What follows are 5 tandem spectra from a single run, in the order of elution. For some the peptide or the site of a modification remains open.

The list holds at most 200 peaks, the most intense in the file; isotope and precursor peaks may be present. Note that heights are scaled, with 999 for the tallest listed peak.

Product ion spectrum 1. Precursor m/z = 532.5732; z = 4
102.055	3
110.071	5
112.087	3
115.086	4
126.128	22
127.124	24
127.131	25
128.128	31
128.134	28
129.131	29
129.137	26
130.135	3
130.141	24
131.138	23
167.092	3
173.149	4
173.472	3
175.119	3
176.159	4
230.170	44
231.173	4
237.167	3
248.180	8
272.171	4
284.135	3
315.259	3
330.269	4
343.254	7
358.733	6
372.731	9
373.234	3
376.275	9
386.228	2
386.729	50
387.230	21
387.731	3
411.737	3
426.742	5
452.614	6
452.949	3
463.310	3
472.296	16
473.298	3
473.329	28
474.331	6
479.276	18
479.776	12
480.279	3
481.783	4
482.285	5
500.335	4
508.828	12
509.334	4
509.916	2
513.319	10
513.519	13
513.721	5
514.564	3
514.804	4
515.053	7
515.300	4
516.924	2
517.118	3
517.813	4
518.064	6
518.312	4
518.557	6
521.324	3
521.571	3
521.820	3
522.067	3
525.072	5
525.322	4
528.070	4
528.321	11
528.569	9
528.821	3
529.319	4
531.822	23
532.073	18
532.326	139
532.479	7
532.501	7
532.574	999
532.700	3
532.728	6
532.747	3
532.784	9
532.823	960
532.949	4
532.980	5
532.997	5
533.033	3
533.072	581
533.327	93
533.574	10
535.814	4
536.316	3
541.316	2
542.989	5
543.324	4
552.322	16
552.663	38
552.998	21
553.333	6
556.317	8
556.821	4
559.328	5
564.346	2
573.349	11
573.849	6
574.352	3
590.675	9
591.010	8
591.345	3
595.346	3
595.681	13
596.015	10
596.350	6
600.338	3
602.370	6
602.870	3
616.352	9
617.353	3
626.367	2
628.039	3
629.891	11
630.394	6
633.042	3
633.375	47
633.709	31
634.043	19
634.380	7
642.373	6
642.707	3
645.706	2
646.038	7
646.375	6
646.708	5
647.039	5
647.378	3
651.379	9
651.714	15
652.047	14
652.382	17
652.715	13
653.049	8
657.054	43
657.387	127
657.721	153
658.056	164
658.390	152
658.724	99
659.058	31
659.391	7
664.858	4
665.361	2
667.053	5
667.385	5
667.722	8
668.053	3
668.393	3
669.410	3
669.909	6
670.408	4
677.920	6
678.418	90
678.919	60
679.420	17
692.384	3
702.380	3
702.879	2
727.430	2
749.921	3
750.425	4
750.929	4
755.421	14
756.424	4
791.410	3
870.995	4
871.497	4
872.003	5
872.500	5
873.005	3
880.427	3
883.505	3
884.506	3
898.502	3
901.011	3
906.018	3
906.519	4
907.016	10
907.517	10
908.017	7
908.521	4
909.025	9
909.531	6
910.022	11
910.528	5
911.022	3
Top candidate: (tmt)-LESGRPLEK(tmt)E(cam)PK(tmt)
Reliability: 60%
Not ruled out: (tmt)-LESGRPLE(cam)K(tmt)EPK(tmt) (prob. 15%); other (prob. 25%)
Labelled peaks, assuming the first: 376.275 (y1), 473.329 (y2), 237.167 (y2(2+)), 508.828 (y4(2+)), 573.349 (y5(2+)), 629.891 (y6(2+)), 678.418 (y7(2+)), 452.614 (y7(3+)), 552.663 (y10(3+)), 595.681 (y11(3+)), 343.254 (b1), 472.296 (b2), 559.328 (b3), 616.352 (b4), 386.729 (b5(2+)), 556.317 (b8(2+)), 552.322 (b10(3+)), 564.346 (y5-H2O(2+)), 669.410 (y7-H2O(2+)), 669.909 (y7-NH3(2+)), 541.316 (b3-H2O), 755.421 (b5-NH3), 426.742 (b6-NH3(2+)), 315.259 (a1), 528.070 (p-H2O(4+)), 528.321 (p-NH3(4+)), 532.574 (p(4+)), 883.505 (int PLEK(tmt)E(cam)), 102.055 (immonium E), 112.087 (immonium R-NH3), 230.170 (cleaved tag), 126.128 (reporter ion), 127.124 (reporter ion), 127.131 (reporter ion), 128.128 (reporter ion), 128.134 (reporter ion), 129.131 (reporter ion), 129.137 (reporter ion), 130.135 (reporter ion), 130.141 (reporter ion), 131.138 (reporter ion), 231.173 (cleaved tag 13C), 387.230 (b5(2+) 13C), 387.731 (b5(2+) 13C2), 452.949 (y7(3+) 13C), 473.298 (b2 13C), 474.331 (y2 13C), 509.334 (y4(2+) 13C), 528.569 (p-NH3(4+) 13C), 528.821 (p-NH3(4+) 13C2), 552.998 (y10(3+) 13C), 553.333 (y10(3+) 13C2), 556.821 (b8(2+) 13C), 573.849 (y5(2+) 13C), 574.352 (y5(2+) 13C2), 596.015 (y11(3+) 13C), 596.350 (y11(3+) 13C2), 617.353 (b4 13C), 630.394 (y6(2+) 13C), 670.408 (y7-NH3(2+) 13C), 678.919 (y7(2+) 13C), 679.420 (y7(2+) 13C2), 756.424 (b5-NH3 13C), 884.506 (int PLEK(tmt)E(cam) 13C)

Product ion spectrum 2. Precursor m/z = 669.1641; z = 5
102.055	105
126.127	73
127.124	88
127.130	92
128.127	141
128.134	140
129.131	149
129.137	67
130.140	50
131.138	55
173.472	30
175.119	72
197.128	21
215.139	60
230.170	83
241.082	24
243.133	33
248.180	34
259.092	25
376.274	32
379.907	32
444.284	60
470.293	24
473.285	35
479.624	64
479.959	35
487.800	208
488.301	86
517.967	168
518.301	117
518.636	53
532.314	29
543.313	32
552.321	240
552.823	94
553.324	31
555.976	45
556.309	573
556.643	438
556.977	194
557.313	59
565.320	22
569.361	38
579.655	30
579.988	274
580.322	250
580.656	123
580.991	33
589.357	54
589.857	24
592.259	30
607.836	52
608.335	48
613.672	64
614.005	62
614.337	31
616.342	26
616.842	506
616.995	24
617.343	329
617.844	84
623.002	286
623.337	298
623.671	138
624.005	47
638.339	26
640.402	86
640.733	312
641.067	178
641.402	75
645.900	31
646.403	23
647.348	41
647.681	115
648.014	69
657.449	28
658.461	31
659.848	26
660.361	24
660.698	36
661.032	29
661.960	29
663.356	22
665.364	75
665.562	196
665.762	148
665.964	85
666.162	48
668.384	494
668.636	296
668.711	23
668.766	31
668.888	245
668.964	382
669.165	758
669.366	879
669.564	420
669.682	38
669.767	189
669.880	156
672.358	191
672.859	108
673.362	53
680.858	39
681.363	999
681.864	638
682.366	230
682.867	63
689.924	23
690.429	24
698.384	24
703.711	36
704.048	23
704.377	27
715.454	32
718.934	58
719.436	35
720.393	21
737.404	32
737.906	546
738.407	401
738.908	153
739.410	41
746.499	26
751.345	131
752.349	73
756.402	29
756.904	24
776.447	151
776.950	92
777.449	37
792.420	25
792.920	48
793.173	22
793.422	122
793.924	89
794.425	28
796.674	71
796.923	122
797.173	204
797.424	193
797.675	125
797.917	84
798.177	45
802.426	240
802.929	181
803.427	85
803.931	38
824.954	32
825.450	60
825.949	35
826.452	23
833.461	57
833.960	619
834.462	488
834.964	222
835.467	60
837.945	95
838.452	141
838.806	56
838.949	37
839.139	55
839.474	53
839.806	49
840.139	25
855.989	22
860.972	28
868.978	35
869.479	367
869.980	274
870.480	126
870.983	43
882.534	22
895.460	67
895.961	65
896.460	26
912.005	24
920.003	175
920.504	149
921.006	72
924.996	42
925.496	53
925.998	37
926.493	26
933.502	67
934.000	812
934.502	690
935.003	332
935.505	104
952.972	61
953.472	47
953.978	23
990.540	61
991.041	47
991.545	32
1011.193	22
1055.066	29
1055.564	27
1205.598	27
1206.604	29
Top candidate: (tmt)-AK(tmt)PRPEGLEDDAEIEEESGK(tmt)GQLR picked at isotope +1
Reliability: 99%
Not ruled out: none close
Chemical formula: C134[13C]12H241N36[15N]3O49
Intensity explained: 78%
Residues the ladder does not order: A1-K2, P3-E6, G7-E9, G19-K20, G21-L23
Labelled peaks: 175.119 (y1), 473.285 (y4), 444.284 (y6(2+)), 487.800 (y7(2+)), 552.321 (y8(2+)), 616.842 (y9(2+)), 681.363 (y10(2+)), 737.906 (y11(2+)), 802.426 (y12(2+)), 837.945 (y13(2+)), 895.460 (y14(2+)), 952.972 (y15(2+)), 658.461 (b2), 569.361 (b6(2+)), 379.907 (b6(3+)), 718.934 (b9(2+)), 479.624 (b9(3+)), 776.447 (b10(2+)), 517.967 (b10(3+)), 833.960 (b11(2+)), 556.309 (b11(3+)), 869.479 (b12(2+)), 579.988 (b12(3+)), 934.000 (b13(2+)), 623.002 (b13(3+)), 990.540 (b14(2+)), 660.698 (b14(3+)), 1055.066 (b15(2+)), 703.711 (b15(3+)), 543.313 (y8-H2O(2+)), 607.836 (y9-H2O(2+)), 672.358 (y10-H2O(2+)), 793.422 (y12-H2O(2+)), 589.357 (b7-NH3(2+)), 645.900 (b8-NH3(2+)), 824.954 (b11-H2O(2+)), 825.450 (b11-NH3(2+)), 860.972 (b12-NH3(2+)), 924.996 (b13-H2O(2+)), 665.364 (p-H2O(5+)), 665.562 (p-NH3(5+)), 668.964 (p(5+)), 215.139 (int LE-CO), 241.082 (int EE-H2O), 243.133 (int LE), 259.092 (int EE), 102.055 (immonium E), 230.170 (cleaved tag), 126.127 (reporter ion), 127.124 (reporter ion), 127.130 (reporter ion), 128.127 (reporter ion), 128.134 (reporter ion), 129.131 (reporter ion), 129.137 (reporter ion), 130.140 (reporter ion), 131.138 (reporter ion), 479.959 (b9(3+) 13C), 488.301 (y7(2+) 13C), 518.301 (b10(3+) 13C), 518.636 (b10(3+) 13C2), 552.823 (y8(2+) 13C), 553.324 (y8(2+) 13C2), 556.643 (b11(3+) 13C), 556.977 (b11(3+) 13C2), 557.313 (b11(3+) 13C3), 580.322 (b12(3+) 13C), 580.656 (b12(3+) 13C2), 580.991 (b12(3+) 13C3), 589.857 (b7-NH3(2+) 13C), 608.335 (y9-H2O(2+) 13C), 617.343 (y9(2+) 13C), 617.844 (y9(2+) 13C2), 623.337 (b13(3+) 13C), 623.671 (b13(3+) 13C2), 624.005 (b13(3+) 13C3), 646.403 (b8-NH3(2+) 13C), 661.032 (b14(3+) 13C), 665.762 (p-NH3(5+) 13C), 665.964 (p-NH3(5+) 13C2), 666.162 (p-NH3(5+) 13C3), 669.165 (p(5+) 13C), 669.366 (p(5+) 13C2), 669.564 (p(5+) 13C3), 672.859 (y10-H2O(2+) 13C), 673.362 (y10-H2O(2+) 13C2), 681.864 (y10(2+) 13C), 682.366 (y10(2+) 13C2), 682.867 (y10(2+) 13C3), 704.048 (b15(3+) 13C), 704.377 (b15(3+) 13C2), 719.436 (b9(2+) 13C), 738.407 (y11(2+) 13C), 738.908 (y11(2+) 13C2), 739.410 (y11(2+) 13C3), 776.950 (b10(2+) 13C), 777.449 (b10(2+) 13C2), 793.924 (y12-H2O(2+) 13C), 794.425 (y12-H2O(2+) 13C2), 802.929 (y12(2+) 13C), 803.427 (y12(2+) 13C2), 803.931 (y12(2+) 13C3), 825.949 (b11-NH3(2+) 13C), 826.452 (b11-NH3(2+) 13C2), 834.462 (b11(2+) 13C), 834.964 (b11(2+) 13C2), 835.467 (b11(2+) 13C3), 838.452 (y13(2+) 13C), 838.949 (y13(2+) 13C2), 869.980 (b12(2+) 13C), 870.480 (b12(2+) 13C2), 870.983 (b12(2+) 13C3), 895.961 (y14(2+) 13C), 896.460 (y14(2+) 13C2), 925.496 (b13-H2O(2+) 13C), 925.998 (b13-H2O(2+) 13C2), 926.493 (b13-H2O(2+) 13C3), 934.502 (b13(2+) 13C), 935.003 (b13(2+) 13C2), 935.505 (b13(2+) 13C3), 953.472 (y15(2+) 13C), 953.978 (y15(2+) 13C2), 991.041 (b14(2+) 13C), 991.545 (b14(2+) 13C2), 1055.564 (b15(2+) 13C)

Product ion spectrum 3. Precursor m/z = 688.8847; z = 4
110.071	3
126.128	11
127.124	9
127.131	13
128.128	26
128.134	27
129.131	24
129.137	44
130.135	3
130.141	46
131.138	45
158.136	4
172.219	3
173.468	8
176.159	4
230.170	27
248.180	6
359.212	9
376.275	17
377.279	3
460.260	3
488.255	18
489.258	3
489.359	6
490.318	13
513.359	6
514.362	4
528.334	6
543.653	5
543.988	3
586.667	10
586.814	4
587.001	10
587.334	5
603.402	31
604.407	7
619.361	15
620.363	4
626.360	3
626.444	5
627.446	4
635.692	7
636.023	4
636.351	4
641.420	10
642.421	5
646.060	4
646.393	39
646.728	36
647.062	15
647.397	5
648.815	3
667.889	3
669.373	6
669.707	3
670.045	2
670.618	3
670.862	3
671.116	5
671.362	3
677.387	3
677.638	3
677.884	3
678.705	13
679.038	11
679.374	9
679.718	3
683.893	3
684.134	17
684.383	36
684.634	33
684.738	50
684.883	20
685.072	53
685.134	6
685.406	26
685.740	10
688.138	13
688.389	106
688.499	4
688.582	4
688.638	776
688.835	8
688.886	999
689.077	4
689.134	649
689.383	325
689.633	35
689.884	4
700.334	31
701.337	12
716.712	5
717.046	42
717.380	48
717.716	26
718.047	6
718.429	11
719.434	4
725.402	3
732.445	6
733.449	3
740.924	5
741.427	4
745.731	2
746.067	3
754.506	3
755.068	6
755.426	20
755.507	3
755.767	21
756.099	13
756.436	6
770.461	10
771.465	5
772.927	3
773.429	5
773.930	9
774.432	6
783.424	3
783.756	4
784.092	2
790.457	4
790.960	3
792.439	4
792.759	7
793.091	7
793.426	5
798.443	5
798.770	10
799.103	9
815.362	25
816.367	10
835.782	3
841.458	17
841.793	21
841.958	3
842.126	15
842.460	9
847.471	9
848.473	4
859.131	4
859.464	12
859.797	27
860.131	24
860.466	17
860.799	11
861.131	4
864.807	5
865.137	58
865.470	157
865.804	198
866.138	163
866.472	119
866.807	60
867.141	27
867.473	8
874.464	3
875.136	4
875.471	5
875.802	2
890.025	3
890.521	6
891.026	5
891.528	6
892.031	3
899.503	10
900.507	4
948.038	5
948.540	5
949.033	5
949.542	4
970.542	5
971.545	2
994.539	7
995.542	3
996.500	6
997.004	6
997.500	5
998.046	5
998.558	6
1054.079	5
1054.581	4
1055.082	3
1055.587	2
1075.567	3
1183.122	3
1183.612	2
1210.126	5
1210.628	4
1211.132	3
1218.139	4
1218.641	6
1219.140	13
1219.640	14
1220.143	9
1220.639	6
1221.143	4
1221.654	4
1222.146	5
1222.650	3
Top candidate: (tmt)-EEPDDK(tmt)VK(tmt)EFEDNLK(tmt) picked at isotope +1
Reliability: 99%
Not ruled out: none close
Chemical formula: C111[13C]16H203N23[15N]4O39
Intensity explained: 71%
Residues the ladder does not order: P3-D4
Labelled peaks: 376.275 (y1), 489.359 (y2), 603.402 (y3), 718.429 (y4), 847.471 (y5), 994.539 (y6), 740.924 (y8(2+)), 790.457 (y9(2+)), 646.393 (y10(3+)), 684.738 (y11(3+)), 755.426 (y13(3+)), 798.443 (y14(3+)), 359.212 (b1), 488.255 (b2), 700.334 (b4), 815.362 (b5), 586.814 (b6(2+)), 543.653 (b8(3+)), 586.667 (b9(3+)), 635.692 (b10(3+)), 678.705 (b11(3+)), 717.046 (b12(3+)), 755.068 (b13(3+)), 792.759 (b14(3+)), 460.260 (a2), 684.134 (p-H2O(4+)), 684.383 (p-NH3(4+)), 688.638 (p(4+)), 733.449 (int VK(tmt)EF), 230.170 (cleaved tag), 126.128 (reporter ion), 127.124 (reporter ion), 127.131 (reporter ion), 128.128 (reporter ion), 128.134 (reporter ion), 129.131 (reporter ion), 129.137 (reporter ion), 130.135 (reporter ion), 130.141 (reporter ion), 131.138 (reporter ion), 377.279 (y1 13C), 489.258 (b2 13C), 543.988 (b8(3+) 13C), 587.001 (b9(3+) 13C), 587.334 (b9(3+) 13C2), 604.407 (y3 13C), 636.023 (b10(3+) 13C), 646.728 (y10(3+) 13C), 647.062 (y10(3+) 13C2), 647.397 (y10(3+) 13C3), 679.038 (b11(3+) 13C), 679.374 (b11(3+) 13C2), 684.634 (p-NH3(4+) 13C), 684.883 (p-NH3(4+) 13C2), 685.072 (y11(3+) 13C), 685.134 (p-NH3(4+) 13C3), 685.406 (y11(3+) 13C2), 685.740 (y11(3+) 13C3), 688.886 (p(4+) 13C), 689.134 (p(4+) 13C2), 689.383 (p(4+) 13C3), 701.337 (b4 13C), 717.380 (b12(3+) 13C), 717.716 (b12(3+) 13C2), 718.047 (b12(3+) 13C3), 719.434 (y4 13C), 741.427 (y8(2+) 13C), 755.767 (y13(3+) 13C), 756.099 (y13(3+) 13C2), 756.436 (y13(3+) 13C3), 790.960 (y9(2+) 13C), 793.091 (b14(3+) 13C), 793.426 (b14(3+) 13C2), 816.367 (b5 13C), 848.473 (y5 13C), 995.542 (y6 13C)

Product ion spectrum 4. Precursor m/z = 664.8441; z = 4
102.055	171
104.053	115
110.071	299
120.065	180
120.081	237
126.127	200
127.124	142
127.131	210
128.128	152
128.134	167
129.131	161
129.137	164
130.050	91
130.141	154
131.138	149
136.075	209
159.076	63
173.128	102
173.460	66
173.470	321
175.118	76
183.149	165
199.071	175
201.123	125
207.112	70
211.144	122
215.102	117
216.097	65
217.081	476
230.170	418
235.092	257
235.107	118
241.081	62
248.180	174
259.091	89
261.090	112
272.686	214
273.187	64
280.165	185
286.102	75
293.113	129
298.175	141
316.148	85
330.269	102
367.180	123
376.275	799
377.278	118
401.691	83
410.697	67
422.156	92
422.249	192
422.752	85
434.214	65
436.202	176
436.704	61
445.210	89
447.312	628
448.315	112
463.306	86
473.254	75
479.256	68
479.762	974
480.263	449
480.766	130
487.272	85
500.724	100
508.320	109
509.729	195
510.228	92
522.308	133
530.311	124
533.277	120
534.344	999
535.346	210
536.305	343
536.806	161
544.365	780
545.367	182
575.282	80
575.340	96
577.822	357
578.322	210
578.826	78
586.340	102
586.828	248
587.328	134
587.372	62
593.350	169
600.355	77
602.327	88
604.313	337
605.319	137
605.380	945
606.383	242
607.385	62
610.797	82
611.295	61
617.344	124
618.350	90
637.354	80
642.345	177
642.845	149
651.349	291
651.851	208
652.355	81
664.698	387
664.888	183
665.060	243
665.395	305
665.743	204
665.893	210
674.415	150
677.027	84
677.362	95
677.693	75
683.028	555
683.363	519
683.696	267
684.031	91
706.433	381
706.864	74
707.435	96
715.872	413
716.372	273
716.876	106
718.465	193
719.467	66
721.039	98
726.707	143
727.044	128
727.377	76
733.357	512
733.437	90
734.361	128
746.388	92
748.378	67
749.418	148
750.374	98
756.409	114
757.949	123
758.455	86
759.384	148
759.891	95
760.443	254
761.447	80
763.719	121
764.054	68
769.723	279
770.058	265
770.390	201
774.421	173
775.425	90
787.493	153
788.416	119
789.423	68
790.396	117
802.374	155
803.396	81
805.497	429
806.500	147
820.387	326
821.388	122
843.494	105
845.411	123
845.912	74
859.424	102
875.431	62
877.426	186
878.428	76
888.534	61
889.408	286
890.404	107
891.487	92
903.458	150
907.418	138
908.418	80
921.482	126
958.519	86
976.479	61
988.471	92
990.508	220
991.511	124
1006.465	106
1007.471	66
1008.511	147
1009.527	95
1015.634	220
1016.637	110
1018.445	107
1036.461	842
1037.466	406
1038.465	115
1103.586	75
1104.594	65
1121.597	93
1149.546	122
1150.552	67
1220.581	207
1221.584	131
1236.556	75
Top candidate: (tmt)-DQISTFSISQSAGN(deam)VMSEPAK(tmt)
Reliability: 55%
Not ruled out: (tmt)-DQISTFSISQSAGNVMSEPAK(tmt) picked at isotope +1 (prob. 20%); (tmt)-DQISTFSISQ(deam)SAGNVMSEPAK(tmt) (prob. 10%)
Labelled peaks, assuming the first: 376.275 (y1), 447.312 (y2), 544.365 (y3), 272.686 (y3(2+)), 760.443 (y5), 891.487 (y6), 473.254 (b2), 586.340 (b3), 774.421 (b5), 921.482 (b6), 1008.511 (b7), 1121.597 (b8), 487.272 (y7-NH3(2+)), 715.872 (y12-H2O(2+)), 759.384 (y13-H2O(2+)), 859.424 (y15-H2O(2+)), 756.409 (b5-H2O), 903.458 (b6-H2O), 990.508 (b7-H2O), 1103.586 (b8-H2O), 216.097 (int SAG), 102.055 (immonium E), 104.053 (immonium M), 120.081 (immonium F), 230.170 (cleaved tag), 126.127 (reporter ion), 127.124 (reporter ion), 127.131 (reporter ion), 128.128 (reporter ion), 128.134 (reporter ion), 129.131 (reporter ion), 129.137 (reporter ion), 130.141 (reporter ion), 131.138 (reporter ion), 273.187 (y3(2+) 13C), 377.278 (y1 13C), 448.315 (y2 13C), 545.367 (y3 13C), 716.372 (y12-H2O(2+) 13C), 716.876 (y12-H2O(2+) 13C2), 759.891 (y13-H2O(2+) 13C), 761.447 (y5 13C), 775.425 (b5 13C), 991.511 (b7-H2O 13C), 1104.594 (b8-H2O 13C)

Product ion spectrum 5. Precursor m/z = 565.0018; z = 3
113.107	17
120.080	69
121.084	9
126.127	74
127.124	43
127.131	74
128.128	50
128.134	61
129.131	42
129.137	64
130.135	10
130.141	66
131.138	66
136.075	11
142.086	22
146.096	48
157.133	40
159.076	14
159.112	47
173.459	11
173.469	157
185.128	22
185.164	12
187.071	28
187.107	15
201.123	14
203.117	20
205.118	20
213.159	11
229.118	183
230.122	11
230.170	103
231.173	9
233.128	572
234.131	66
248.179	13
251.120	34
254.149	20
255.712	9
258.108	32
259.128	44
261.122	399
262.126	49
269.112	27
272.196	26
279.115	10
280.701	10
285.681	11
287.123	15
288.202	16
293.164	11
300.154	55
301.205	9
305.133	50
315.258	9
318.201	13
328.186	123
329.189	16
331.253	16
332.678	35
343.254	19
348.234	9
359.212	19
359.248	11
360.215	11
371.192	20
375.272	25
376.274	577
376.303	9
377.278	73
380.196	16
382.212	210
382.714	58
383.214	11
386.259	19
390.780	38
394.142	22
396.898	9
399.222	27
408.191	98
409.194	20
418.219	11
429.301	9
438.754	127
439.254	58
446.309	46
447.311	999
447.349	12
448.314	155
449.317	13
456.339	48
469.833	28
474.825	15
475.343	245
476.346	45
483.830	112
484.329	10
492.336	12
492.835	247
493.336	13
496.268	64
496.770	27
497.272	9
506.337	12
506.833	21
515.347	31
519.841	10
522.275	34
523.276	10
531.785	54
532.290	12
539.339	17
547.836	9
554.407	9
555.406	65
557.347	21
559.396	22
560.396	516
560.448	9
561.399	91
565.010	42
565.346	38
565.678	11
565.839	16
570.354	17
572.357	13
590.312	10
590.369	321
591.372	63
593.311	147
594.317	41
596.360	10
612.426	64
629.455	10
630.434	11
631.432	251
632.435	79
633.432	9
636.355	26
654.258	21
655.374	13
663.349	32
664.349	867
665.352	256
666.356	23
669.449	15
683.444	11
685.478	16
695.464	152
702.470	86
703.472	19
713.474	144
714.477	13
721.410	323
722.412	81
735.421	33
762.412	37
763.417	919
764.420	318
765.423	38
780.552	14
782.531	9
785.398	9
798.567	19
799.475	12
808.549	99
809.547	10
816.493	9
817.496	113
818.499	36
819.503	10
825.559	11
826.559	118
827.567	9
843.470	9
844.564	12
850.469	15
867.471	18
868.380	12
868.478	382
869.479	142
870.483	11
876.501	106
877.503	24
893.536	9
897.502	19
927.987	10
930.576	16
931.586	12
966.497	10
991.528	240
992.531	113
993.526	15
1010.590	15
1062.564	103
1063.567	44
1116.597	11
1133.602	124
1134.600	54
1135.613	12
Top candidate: (tmt)-EYAAVLDAAIAK(tmt)
Reliability: 99%
Not ruled out: none close
Chemical formula: C72[13C]8H131N15[15N]2O22
Intensity explained: 55%
Residues the ladder does not order: none
Labelled peaks: 376.274 (y1), 447.311 (y2), 560.396 (y3), 280.701 (y3(2+)), 631.432 (y4), 702.470 (y5), 817.496 (y6), 930.576 (y7), 359.212 (b1), 522.275 (b2), 593.311 (b3), 664.349 (b4), 763.417 (b5), 876.501 (b6), 991.528 (b7), 1062.564 (b8), 1133.602 (b9), 359.248 (y1-NH3), 429.301 (y2-H2O), 636.355 (a4), 735.421 (a5), 157.133 (int AI-CO), 159.076 (int DA-CO), 185.128 (int AI), 185.164 (int VL-CO), 187.071 (int DA), 201.123 (int LD-CO), 213.159 (int VL), 229.118 (int LD), 258.108 (int DAA), 300.154 (int LDA), 328.186 (int VLD), 371.192 (int LDAA), 399.222 (int AVLD), 136.075 (immonium Y), 230.170 (cleaved tag), 126.127 (reporter ion), 127.124 (reporter ion), 127.131 (reporter ion), 128.128 (reporter ion), 128.134 (reporter ion), 129.131 (reporter ion), 129.137 (reporter ion), 130.135 (reporter ion), 130.141 (reporter ion), 131.138 (reporter ion), 230.122 (int LD 13C), 231.173 (cleaved tag 13C), 329.189 (int VLD 13C), 377.278 (y1 13C), 448.314 (y2 13C), 449.317 (y2 13C2), 523.276 (b2 13C), 561.399 (y3 13C), 594.317 (b3 13C), 632.435 (y4 13C), 665.352 (b4 13C), 666.356 (b4 13C2), 703.472 (y5 13C), 764.420 (b5 13C), 765.423 (b5 13C2), 818.499 (y6 13C), 819.503 (y6 13C2), 877.503 (b6 13C), 931.586 (y7 13C), 992.531 (b7 13C), 993.526 (b7 13C2), 1063.567 (b8 13C), 1134.600 (b9 13C), 1135.613 (b9 13C2)

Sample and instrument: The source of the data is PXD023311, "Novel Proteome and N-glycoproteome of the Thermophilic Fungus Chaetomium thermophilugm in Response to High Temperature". Source organism: Thermochaetoides thermophila. The sample: strain: CGMCC 3.17990; material: mycelium; medium: CCM medium; time: 3 days growth; temperature: 30, 50 and 55 °C mixed in one TMT set; fraction: 4. Enzyme: trypsin. The mass spectrometer used was Q Exactive Plus, with HCD as the fragmentation method.